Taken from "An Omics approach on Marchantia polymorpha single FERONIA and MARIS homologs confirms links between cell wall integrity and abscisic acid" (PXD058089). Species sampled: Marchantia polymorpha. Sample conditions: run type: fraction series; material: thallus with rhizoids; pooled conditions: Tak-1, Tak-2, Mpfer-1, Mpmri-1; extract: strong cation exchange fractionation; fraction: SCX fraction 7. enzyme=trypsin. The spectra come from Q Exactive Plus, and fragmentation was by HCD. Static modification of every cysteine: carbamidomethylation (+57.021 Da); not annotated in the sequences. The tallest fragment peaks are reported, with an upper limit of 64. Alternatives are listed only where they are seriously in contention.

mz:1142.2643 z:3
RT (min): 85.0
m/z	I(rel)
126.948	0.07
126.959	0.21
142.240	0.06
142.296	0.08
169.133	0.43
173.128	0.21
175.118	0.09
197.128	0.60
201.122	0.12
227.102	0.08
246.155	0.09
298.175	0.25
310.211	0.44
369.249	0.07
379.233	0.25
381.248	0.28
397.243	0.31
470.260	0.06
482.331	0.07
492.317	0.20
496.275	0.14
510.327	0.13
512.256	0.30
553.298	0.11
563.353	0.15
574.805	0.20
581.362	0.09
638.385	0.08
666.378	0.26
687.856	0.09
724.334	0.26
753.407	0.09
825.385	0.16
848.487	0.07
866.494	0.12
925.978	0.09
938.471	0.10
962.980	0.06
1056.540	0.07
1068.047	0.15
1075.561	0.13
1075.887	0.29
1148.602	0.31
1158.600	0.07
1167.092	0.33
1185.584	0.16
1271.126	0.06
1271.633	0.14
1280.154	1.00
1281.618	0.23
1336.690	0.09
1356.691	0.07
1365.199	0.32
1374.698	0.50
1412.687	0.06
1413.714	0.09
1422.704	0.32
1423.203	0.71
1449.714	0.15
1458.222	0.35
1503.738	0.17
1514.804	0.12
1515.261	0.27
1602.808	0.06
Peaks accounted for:
- 175.118: y1+
- 246.155: y2+
- 512.256: y4+
- 724.334: y6+
- 825.385: y7+
- 938.471: y8+
- 1148.602: y10+
- 574.805: y10++
- 1374.698: y12+
- 687.856: y12++
- 1503.738: y13+
- 1602.808: y14+
- 962.980: y17++
- 1068.047: y19++
- 1167.092: y21++
- 1336.690: y24++
- 1365.199: y25++
- 1422.704: y26++
- 1458.222: y27++
- 201.122: b2+
- 298.175: b3+
- 397.243: b4+
- 510.327: b5+
- 581.362: b6+
- 753.407: b8+
- 866.494: b9+
- 1356.691: y12-H2O+
- 1271.126: y23-H2O++
- 1271.633: y23-NH3++
- 1413.714: y26-H2O++
- 1449.714: y27-NH3++
- 379.233: b4-H2O+
- 492.317: b5-H2O+
- 563.353: b6-H2O+
- 848.487: b9-H2O+
- 1075.561: b11-NH3+
- 173.128: a2+
- 369.249: a4+
- 482.331: a5+
- 169.133: PV-CO internal
- 197.128: PV internal
- 227.102: PE internal
- 310.211: LPV internal
- 381.248: PVLA internal
- 496.275: PVLAN(deam) internal
- 553.298: PVLAN(deam)G internal
- 1423.203: y26++ isotope
Candidate: SLPVLAN(deam)GIPEPTPIHNAVEPEPILTPDHEAR, 99%
Mods: deamidation on N7
Error: +1.1 ppm
Backbone bonds with an ion: 21 of 31
Taxon: Marchantia polymorpha
Measured neutral mass: 3423.771 Da
Order not shown by the fragments: S1-L2, P10-E11, P12-T13, P14-I15, H16-A18, P21-E22, P23-I24, P27-D28, H29-E30